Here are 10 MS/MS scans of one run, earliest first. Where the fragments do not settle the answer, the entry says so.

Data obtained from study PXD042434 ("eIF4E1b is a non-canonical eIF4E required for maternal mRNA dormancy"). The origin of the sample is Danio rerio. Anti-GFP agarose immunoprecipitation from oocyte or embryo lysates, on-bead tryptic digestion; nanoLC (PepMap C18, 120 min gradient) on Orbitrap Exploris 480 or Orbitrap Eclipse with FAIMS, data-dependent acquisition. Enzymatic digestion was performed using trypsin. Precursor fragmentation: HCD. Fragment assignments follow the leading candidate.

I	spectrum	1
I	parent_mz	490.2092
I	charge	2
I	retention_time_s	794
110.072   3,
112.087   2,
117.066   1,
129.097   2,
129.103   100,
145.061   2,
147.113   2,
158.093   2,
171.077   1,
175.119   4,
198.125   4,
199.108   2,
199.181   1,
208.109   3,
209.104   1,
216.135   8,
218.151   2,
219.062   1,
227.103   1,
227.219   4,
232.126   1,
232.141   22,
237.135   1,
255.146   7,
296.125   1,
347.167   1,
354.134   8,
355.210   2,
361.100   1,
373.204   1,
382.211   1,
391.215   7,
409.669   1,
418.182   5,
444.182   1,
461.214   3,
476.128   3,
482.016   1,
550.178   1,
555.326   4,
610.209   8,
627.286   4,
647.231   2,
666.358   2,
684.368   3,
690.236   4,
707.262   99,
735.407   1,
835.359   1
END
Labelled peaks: {"175.119": "y(1)", "232.141": "y(2)", "347.167": "y(3)", "461.214": "y(4)", "610.209": "y(5)", "707.262": "y(6)", "354.134": "y(6) 2+", "835.359": "y(7)", "418.182": "y(7) 2+", "145.061": "b(2)", "158.093": "y(1)-NH3", "444.182": "y(4)-NH3", "690.236": "y(6)-NH3", "409.669": "y(7)-NH3 2+", "255.146": "b(3)-H2O", "117.066": "a(2)", "198.125": "SK-H2O internal", "216.135": "SK internal", "361.100": "PC[+45.9877]N internal", "476.128": "PC[+45.9877]ND internal", "112.087": "imm(R-NH3)"}
Best match: GSKPC[+45.9877]NDGR (fairly high, 90%)

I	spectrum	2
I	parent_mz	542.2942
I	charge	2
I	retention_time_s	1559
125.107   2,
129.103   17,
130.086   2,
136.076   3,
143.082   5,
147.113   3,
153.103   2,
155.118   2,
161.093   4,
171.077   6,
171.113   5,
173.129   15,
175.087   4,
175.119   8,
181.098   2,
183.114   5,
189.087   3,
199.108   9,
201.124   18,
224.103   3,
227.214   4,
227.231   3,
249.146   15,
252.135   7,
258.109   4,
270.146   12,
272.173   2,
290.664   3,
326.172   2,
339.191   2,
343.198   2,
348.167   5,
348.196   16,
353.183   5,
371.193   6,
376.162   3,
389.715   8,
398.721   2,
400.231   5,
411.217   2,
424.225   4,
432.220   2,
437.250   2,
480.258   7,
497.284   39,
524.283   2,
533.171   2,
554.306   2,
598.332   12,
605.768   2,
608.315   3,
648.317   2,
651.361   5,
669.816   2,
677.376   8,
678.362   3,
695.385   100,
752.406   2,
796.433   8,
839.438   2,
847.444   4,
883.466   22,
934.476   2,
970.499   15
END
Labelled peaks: {"175.119": "y(1)", "400.231": "y(3)", "497.284": "y(4)", "598.332": "y(5)", "695.385": "y(6)", "348.196": "y(6) 2+", "796.433": "y(7)", "398.721": "y(7) 2+", "883.466": "y(8)", "970.499": "y(9)", "201.124": "b(2)", "480.258": "y(4)-NH3", "290.664": "y(5)-H2O 2+", "677.376": "y(6)-H2O", "678.362": "y(6)-NH3", "339.191": "y(6)-H2O 2+", "389.715": "y(7)-H2O 2+", "183.114": "b(2)-H2O", "270.146": "b(3)-H2O", "371.193": "b(4)-H2O", "173.129": "a(2)", "161.093": "ST-CO internal", "171.077": "ST-H2O internal", "171.113": "TP-CO internal", "181.098": "TP-H2O internal", "189.087": "ST internal", "199.108": "TP internal"}
Best match: LSSTPTPPQR (high, 99%)
Calculated monoisotopic mass: 1082.5720 Da | Error: +1.7 ppm

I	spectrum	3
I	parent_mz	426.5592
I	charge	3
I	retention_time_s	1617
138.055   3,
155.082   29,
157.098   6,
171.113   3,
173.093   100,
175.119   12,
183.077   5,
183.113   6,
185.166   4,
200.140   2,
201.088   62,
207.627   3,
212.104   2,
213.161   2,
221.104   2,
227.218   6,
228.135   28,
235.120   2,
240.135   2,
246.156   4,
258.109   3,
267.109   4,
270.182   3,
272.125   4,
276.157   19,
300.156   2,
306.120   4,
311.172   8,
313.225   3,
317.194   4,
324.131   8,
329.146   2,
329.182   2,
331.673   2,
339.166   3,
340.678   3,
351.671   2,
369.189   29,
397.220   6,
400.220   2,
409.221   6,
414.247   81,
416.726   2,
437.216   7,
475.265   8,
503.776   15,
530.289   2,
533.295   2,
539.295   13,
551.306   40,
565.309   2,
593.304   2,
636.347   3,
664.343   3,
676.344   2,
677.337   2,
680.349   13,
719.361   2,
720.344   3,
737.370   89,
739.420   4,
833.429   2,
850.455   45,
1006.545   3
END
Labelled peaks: {"175.119": "y(1)", "246.156": "y(2)", "317.194": "y(3)", "414.247": "y(4)", "207.627": "y(4) 2+", "551.306": "y(5)", "276.157": "y(5) 2+", "680.349": "y(6)", "340.678": "y(6) 2+", "737.370": "y(7)", "369.189": "y(7) 2+", "850.455": "y(8)", "475.265": "y(9) 2+", "1006.545": "y(10)", "503.776": "y(10) 2+", "539.295": "y(11) 2+", "201.088": "b(2)", "272.125": "b(3)", "329.146": "b(4)", "397.220": "y(4)-NH3", "331.673": "y(6)-H2O 2+", "719.361": "y(7)-H2O", "720.344": "y(7)-NH3", "833.429": "y(8)-NH3", "416.726": "y(8)-H2O 2+", "530.289": "y(11)-H2O 2+", "183.077": "b(2)-H2O", "173.093": "a(2)", "157.098": "GV internal", "171.113": "LG internal", "185.166": "VL-CO internal", "213.161": "VL internal", "228.135": "AGV internal", "235.120": "HP internal", "240.135": "PAA internal", "258.109": "EAG internal", "267.109": "EH internal", "270.182": "GVL internal", "300.156": "LGE internal", "306.120": "GEH-H2O internal", "324.131": "GEH internal", "437.216": "LGEH internal"}
Best match: AEAGVLGEHPAAR (medium, 75%)

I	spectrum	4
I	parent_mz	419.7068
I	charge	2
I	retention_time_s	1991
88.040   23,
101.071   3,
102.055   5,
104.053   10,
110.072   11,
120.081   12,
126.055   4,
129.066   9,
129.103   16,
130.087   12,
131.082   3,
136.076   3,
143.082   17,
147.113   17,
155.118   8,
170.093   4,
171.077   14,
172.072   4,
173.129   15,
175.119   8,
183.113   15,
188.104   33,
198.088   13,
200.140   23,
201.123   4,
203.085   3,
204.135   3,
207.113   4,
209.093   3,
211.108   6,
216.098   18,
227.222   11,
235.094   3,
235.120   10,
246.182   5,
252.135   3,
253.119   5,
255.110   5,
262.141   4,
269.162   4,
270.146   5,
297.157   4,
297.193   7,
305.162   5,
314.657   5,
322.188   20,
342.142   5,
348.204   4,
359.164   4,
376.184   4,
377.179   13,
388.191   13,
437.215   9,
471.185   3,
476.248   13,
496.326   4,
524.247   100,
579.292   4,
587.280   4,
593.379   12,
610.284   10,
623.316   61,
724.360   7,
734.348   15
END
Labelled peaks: {"322.188": "y(2)", "437.215": "y(3)", "524.247": "y(4)", "623.316": "y(5)", "724.360": "y(6)", "216.098": "b(2)", "305.162": "y(2)-NH3", "198.088": "b(2)-H2O", "297.157": "b(3)-H2O", "188.104": "a(2)", "88.040": "imm(D)", "120.081": "imm(F)"}
Best match: NTVSDRF (high, 99%)
Calculated monoisotopic mass: 837.3981 Da | Error: +1.2 ppm | Specificity: one end was not made by the enzyme

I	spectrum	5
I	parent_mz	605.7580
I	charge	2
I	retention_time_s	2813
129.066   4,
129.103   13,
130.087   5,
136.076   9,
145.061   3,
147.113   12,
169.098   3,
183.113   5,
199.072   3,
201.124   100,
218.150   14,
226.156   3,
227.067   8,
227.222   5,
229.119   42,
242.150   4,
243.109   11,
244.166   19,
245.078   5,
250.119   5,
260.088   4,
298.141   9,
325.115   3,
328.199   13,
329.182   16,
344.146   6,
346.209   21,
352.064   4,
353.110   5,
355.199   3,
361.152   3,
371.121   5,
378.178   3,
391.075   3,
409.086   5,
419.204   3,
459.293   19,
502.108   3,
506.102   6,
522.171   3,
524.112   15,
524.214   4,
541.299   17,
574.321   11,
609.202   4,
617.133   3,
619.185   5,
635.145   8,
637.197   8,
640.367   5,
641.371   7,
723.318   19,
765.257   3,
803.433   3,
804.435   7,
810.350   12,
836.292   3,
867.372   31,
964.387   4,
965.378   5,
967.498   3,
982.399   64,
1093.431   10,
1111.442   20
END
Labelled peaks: {"147.113": "y(1)", "218.150": "y(2)", "346.209": "y(3)", "459.293": "y(4)", "574.321": "y(5)", "723.318": "y(6)", "810.350": "y(7)", "867.372": "y(8)", "982.399": "y(9)", "1111.442": "y(10)", "229.119": "b(2)", "344.146": "b(3)", "637.197": "b(6)", "129.103": "y(1)-H2O", "130.087": "y(1)-NH3", "328.199": "y(3)-H2O", "329.182": "y(3)-NH3", "964.387": "y(9)-H2O", "965.378": "y(9)-NH3", "1093.431": "y(10)-H2O", "619.185": "b(6)-H2O", "201.124": "a(2)", "609.202": "a(6)", "145.061": "GS internal", "227.067": "EN[+0.9840]-H2O internal", "242.150": "IQ internal", "245.078": "EN[+0.9840] internal", "260.088": "N[+0.9840]GS internal", "352.064": "SC[+45.9877]D internal", "409.086": "N[+0.9840]GSC[+45.9877] internal"}
Best match: VEN[+0.9840]GSC[+45.9877]DIQAK (fairly high, 90%)

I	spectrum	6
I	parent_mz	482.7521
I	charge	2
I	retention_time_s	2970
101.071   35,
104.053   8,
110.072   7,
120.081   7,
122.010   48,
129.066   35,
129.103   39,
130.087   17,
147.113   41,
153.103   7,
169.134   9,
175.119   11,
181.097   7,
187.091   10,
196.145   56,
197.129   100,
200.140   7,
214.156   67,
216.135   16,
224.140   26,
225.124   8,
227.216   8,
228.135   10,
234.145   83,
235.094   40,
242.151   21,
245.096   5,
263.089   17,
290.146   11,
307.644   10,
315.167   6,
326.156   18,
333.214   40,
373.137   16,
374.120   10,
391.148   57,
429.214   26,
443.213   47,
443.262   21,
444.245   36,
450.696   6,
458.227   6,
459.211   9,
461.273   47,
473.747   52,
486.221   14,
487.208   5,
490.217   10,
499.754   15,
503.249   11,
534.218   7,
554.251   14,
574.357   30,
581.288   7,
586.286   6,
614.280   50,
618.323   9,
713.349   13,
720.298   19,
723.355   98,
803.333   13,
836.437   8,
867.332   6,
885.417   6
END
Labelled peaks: {"147.113": "y(1)", "234.145": "y(2)", "333.214": "y(3)", "461.273": "y(4)", "574.357": "y(5)", "723.355": "y(6)", "836.437": "y(7)", "242.151": "b(2)", "391.148": "b(3)", "129.103": "y(1)-H2O", "130.087": "y(1)-NH3", "216.135": "y(2)-H2O", "443.262": "y(4)-H2O", "444.245": "y(4)-NH3", "224.140": "b(2)-H2O", "225.124": "b(2)-NH3", "373.137": "b(3)-H2O", "374.120": "b(3)-NH3", "486.221": "b(4)-H2O", "487.208": "b(4)-NH3", "614.280": "b(5)-H2O", "713.349": "b(6)-H2O", "101.071": "a(1)", "214.156": "a(2)", "473.747": "parent-H2O 2+", "200.140": "QV-CO internal", "228.135": "QV internal", "235.094": "IC[+45.9877]-CO internal", "263.089": "IC[+45.9877] internal", "315.167": "QVS internal", "490.217": "C[+45.9877]IQV internal"}
Best match: QIC[+45.9877]IQVSK (fairly high, 90%)

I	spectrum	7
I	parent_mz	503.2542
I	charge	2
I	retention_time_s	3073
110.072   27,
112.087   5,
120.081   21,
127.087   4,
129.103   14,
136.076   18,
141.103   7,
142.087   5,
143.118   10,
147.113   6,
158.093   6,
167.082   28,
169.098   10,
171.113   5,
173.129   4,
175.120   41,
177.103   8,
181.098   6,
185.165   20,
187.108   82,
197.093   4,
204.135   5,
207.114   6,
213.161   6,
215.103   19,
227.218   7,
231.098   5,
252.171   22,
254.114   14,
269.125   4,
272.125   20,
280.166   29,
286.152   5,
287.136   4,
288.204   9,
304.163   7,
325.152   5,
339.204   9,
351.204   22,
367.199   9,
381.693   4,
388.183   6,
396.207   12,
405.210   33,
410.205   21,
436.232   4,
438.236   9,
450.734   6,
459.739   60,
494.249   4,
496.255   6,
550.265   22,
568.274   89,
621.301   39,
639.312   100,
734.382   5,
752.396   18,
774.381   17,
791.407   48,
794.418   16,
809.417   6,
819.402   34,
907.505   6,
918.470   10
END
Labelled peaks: none made
Best match: unknown

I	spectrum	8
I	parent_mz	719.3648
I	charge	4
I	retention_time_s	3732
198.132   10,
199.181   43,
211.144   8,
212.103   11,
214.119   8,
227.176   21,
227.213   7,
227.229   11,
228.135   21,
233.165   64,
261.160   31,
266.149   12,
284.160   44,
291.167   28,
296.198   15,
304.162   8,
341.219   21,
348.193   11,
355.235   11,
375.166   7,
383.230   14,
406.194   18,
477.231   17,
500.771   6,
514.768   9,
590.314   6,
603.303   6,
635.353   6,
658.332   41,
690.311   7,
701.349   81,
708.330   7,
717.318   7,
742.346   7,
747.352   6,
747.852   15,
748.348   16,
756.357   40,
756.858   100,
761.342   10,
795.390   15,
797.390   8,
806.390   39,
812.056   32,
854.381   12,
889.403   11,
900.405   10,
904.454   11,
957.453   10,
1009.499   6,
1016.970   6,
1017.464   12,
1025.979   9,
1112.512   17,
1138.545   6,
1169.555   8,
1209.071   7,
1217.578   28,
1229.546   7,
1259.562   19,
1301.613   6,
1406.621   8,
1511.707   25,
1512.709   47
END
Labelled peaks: {"304.162": "y(2)", "690.311": "y(5)", "761.342": "y(6)", "889.403": "y(7)", "1017.464": "y(8)", "1259.562": "y(10)", "1406.621": "y(11)", "900.405": "y(15) 2+", "1112.512": "y(19) 2+", "1217.578": "y(21) 2+", "812.056": "y(21) 3+", "227.176": "b(2)", "341.219": "b(3)", "1016.970": "y(17)-NH3 2+", "1209.071": "y(21)-NH3 2+", "199.181": "a(2)", "635.353": "PLSSHL internal"}
Best match: ILNVPLSSHLAANHFNQQQAEQEER with an M+1 precursor (high, 99%)
Calculated monoisotopic mass: 2872.4216 Da

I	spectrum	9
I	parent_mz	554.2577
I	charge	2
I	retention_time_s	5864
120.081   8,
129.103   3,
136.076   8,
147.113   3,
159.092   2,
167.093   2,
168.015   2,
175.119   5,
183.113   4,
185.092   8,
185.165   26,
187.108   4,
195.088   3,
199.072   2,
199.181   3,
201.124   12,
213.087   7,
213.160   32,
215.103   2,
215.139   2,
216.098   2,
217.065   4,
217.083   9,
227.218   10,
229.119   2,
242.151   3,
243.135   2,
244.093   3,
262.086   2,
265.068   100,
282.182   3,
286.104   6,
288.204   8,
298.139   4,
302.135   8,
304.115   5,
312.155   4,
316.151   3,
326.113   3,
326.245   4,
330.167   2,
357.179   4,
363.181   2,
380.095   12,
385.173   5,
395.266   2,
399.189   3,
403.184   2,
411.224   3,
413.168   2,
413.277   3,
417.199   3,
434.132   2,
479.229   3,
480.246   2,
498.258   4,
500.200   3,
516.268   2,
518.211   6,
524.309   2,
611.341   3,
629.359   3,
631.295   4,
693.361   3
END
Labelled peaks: {"168.015": "y(1)", "265.068": "y(2)", "380.095": "y(3)", "213.160": "b(2)", "326.245": "b(3)", "413.277": "b(4)", "395.266": "b(4)-H2O", "524.309": "b(5)-H2O", "611.341": "b(6)-H2O", "185.165": "a(2)", "183.113": "IS-H2O internal", "185.092": "DP-CO internal", "187.108": "SV internal", "199.072": "SE-H2O internal", "201.124": "IS internal", "213.087": "DP internal", "215.103": "VD internal", "217.083": "SE internal", "286.104": "SES-H2O internal", "298.139": "ESV-H2O internal", "302.135": "SVD internal", "304.115": "SES internal", "312.155": "VDP internal", "316.151": "ESV internal", "330.167": "ISE internal", "399.189": "SVDP internal", "403.184": "SESV internal", "417.199": "ISES internal"}
Best match: VLISESVDPC[+45.9877] (fairly high, 90%)

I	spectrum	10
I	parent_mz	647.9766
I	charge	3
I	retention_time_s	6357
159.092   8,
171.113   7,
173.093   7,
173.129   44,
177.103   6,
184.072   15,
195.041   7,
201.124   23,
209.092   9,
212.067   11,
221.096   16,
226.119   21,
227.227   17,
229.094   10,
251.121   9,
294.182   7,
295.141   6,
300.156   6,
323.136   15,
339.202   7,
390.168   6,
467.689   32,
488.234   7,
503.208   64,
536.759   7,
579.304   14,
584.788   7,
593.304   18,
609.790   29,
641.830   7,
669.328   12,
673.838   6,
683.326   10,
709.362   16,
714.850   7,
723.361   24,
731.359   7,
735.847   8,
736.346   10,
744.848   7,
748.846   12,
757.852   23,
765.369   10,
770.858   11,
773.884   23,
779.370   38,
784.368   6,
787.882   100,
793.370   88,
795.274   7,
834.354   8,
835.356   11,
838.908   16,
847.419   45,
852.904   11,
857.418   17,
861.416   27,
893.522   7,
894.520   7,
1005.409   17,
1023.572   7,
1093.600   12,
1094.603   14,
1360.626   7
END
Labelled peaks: {"221.096": "y(2)", "1360.626": "y(11)", "857.418": "y(14) 2+", "229.094": "b(2)", "488.234": "b(8) 2+", "536.759": "b(9) 2+", "593.304": "b(10) 2+", "641.830": "b(11) 2+", "723.361": "b(12) 2+", "787.882": "b(13) 2+", "861.416": "b(14) 2+", "212.067": "b(2)-NH3", "584.788": "b(10)-NH3 2+", "714.850": "b(12)-NH3 2+", "779.370": "b(13)-NH3 2+", "852.904": "b(14)-NH3 2+", "339.202": "PQL internal", "390.168": "PYE internal"}
Best match: NNKPQLLEPIPYEFMA with a calcium ion in place of two protons (+37.947 Da); the site is not settled (fairly high, 90%)